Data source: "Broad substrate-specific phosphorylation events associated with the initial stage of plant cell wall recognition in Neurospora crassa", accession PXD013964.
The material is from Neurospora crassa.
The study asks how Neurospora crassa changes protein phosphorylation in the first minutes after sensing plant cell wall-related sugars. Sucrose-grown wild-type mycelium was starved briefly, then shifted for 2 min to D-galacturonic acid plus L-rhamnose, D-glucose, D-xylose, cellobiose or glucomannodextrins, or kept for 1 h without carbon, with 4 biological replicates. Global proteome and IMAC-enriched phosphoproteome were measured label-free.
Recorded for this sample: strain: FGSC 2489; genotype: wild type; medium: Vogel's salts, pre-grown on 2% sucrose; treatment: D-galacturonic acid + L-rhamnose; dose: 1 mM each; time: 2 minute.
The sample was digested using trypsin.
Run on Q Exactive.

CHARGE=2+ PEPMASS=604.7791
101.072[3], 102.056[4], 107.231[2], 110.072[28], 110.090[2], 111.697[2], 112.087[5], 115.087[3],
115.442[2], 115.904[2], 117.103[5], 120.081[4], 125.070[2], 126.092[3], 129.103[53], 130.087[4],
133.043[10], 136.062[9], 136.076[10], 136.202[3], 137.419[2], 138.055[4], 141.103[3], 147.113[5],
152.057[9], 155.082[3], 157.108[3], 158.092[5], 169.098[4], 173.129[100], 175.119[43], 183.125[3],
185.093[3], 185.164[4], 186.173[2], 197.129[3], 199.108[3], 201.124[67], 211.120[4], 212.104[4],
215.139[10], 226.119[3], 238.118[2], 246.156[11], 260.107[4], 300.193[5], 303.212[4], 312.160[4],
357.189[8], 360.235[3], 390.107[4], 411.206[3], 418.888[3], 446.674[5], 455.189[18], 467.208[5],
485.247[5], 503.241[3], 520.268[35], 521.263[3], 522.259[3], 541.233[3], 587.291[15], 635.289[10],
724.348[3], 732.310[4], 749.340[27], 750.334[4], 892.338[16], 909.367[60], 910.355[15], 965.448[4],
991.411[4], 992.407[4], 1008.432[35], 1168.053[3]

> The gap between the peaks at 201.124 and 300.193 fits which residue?
Delta = 99.069; match: valine (V) (residue mass 99.068).

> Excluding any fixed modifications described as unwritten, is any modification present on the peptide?
Yes, it bears carbamidomethylation on C4 and carbamidomethylation on C7.

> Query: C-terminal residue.
Arginine [R].

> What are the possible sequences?
SLVC(+57.02)NDC(+57.02)GKR (confident, 99%)

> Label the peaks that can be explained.
y1 175.119; y2 303.212; y3 360.235; y4 520.268; y5 635.289; y6 749.340; y7 909.367; y7(2+) 455.189; y8 1008.432; b2 201.124; b3 300.193; y1-18 157.108; y1-17 158.092; y4-17 503.241; y6-17 732.310; y7-17 892.338; y7-17(2+) 446.674; y8-17 991.411; a2 173.129; internal-VC(+57.02) 260.107; internal-C(+57.02)ND 390.107; imm(R-17) 112.087; imm(C(cam)) 133.043; y8-17 isotope 992.407